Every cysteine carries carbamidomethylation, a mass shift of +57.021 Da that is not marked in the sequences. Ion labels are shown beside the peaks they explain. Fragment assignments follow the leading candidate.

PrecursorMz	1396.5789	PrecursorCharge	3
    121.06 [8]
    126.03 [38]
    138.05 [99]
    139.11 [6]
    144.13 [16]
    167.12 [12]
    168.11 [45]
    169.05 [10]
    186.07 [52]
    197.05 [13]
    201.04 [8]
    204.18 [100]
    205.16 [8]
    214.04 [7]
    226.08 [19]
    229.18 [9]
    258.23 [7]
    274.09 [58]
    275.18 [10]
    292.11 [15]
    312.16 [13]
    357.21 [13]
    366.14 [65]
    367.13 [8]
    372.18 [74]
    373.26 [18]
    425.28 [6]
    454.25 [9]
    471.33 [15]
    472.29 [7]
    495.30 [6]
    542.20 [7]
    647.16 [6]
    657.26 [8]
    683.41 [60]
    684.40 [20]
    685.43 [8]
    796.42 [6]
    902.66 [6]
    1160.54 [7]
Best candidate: none found
Precursor neutral mass: 4186.715 Da

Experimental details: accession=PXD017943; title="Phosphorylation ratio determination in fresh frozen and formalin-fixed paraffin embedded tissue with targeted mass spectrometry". The sample was prepared from Homo sapiens. Recorded for this sample: material: fresh frozen brain tissue; clinical group: normal brain. Analysis was carried out on Orbitrap Fusion Lumos. Fragment tolerance: 0.5 m/z.